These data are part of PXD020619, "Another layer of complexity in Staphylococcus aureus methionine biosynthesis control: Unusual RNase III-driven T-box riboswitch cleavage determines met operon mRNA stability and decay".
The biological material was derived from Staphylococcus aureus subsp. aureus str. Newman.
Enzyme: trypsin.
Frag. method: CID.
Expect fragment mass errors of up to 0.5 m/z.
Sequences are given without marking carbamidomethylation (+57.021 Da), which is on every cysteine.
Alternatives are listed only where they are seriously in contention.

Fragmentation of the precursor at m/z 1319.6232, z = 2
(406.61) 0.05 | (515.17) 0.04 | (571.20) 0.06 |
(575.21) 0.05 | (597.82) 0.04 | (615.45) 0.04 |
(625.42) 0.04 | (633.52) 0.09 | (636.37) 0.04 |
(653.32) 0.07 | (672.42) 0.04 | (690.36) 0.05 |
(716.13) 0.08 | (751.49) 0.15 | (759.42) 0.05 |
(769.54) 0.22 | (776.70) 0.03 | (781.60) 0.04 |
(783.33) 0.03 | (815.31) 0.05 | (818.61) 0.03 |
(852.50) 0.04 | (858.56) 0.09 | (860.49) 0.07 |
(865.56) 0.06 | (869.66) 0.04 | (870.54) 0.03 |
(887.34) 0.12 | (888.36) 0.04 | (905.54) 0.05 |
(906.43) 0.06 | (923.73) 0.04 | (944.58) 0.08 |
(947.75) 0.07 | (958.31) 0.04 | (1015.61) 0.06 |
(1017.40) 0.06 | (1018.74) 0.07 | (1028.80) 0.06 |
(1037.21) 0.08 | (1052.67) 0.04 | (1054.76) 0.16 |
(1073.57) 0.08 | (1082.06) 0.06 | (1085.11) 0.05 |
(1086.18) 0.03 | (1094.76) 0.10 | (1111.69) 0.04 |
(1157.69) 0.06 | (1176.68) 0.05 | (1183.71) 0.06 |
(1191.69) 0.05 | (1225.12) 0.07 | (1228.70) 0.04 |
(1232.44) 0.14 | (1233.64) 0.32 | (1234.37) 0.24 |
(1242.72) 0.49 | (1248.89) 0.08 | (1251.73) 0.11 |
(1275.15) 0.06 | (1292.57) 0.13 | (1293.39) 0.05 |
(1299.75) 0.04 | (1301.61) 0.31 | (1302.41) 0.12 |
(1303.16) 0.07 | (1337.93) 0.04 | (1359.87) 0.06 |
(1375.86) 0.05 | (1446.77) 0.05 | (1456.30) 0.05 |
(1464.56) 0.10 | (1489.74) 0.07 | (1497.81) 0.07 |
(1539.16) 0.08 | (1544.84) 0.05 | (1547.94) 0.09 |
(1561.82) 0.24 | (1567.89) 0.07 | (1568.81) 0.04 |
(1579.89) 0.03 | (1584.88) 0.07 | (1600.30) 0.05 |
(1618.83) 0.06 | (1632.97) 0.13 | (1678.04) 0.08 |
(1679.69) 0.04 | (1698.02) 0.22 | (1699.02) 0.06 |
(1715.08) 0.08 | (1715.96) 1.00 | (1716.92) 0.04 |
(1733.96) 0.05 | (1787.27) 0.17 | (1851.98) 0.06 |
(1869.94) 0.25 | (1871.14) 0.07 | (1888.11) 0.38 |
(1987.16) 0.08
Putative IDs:
1) SSFENSVTAPAGNQGHGLDK(+8)SEFDK(+8), probability 99%
Modifications: a heavy SILAC label on K20 and a heavy SILAC label on K25
Calculated mass: 2637.2278 Da
Precursor error: +1.5 ppm
Share of listed intensity explained: 46%
Cleavages seen: 12 of 24
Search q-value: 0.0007
Taxon: Staphylococcus aureus
Assignments: 633.52 is y5, 769.54 is y6, 1054.76 is y9, 1191.69 is y10, 1248.89 is y11, 1547.94 is y14, 1715.96 is y16, 858.56 is y16^2+, 1888.11 is y18, 1987.16 is y19, 1094.76 is y21^2+, 751.49 is b7, 852.50 is b8, 923.73 is b9, 1584.88 is b16, 1869.94 is b19, 1242.72 is b24^2+, 615.45 is y5-18, 1359.87 is y12-17, 1698.02 is y16-18, 905.54 is b9-18, 1073.57 is b11-18, 1567.89 is b16-17, 1851.98 is b19-18, 1233.64 is b24-18^2+, 1568.81 is b16-17 iso1, 1716.92 is y16 iso1